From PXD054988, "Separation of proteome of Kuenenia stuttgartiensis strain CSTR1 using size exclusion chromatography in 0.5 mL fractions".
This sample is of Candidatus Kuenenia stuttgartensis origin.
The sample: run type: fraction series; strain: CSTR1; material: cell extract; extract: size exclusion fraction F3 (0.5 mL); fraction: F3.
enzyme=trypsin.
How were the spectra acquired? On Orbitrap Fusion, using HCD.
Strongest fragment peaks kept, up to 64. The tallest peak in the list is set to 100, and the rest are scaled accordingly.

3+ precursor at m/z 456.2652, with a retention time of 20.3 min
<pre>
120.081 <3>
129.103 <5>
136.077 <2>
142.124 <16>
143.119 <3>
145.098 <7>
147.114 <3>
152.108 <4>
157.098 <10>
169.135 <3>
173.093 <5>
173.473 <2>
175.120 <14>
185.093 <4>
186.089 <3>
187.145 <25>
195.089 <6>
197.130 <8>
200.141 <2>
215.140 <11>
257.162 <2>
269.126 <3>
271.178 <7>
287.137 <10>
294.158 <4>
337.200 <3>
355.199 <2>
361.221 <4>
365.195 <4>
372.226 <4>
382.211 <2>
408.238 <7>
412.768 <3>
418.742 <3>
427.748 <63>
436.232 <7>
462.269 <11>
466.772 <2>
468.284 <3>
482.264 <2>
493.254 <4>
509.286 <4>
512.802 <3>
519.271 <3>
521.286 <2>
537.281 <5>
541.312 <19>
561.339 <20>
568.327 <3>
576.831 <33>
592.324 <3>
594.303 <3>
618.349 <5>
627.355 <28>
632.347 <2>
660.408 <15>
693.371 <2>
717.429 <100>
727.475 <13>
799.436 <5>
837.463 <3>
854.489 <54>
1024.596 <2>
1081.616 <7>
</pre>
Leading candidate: ITAGGIHGVVTSVR (high)
PTMs: none
Elemental formula: C59H103N19O18
Calculated mass: 1365.7728 Da
Matched intensity: 78%
Backbone bonds with an ion: 11 of 13
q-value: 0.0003
From protein: Sec translocon accessory complex subunit YajC (KsCSTR_05340, Q1Q040)
Termini: one end was not made by the enzyme
Residues whose order the peaks leave open: G5-I6, S12-V13
Interpreted peaks:
mz,ion
129.103,int GV-CO
145.098,int TA-CO
157.098,int GV
173.093,int TA
175.120,y(1)
186.089,int AGG
187.145,a(2)
195.089,int HG
197.130,b(2)-H2O
215.140,b(2)
257.162,y(2)-NH3
287.137,int TAGG
294.158,int HGV
361.221,y(3)
365.195,int GGIH
382.211,b(5)-H2O
418.742,y(8)-H2O(2+)
427.748,y(8)(2+)
462.269,y(4)
512.802,y(10)(2+)
541.312,y(11)(2+)
561.339,y(5)
576.831,y(12)(2+)
618.349,y(13)-H2O(2+)
627.355,y(13)(2+)
660.408,y(6)
717.429,y(7)
837.463,y(8)-NH3
854.489,y(8)
1024.596,y(10)
1081.616,y(11)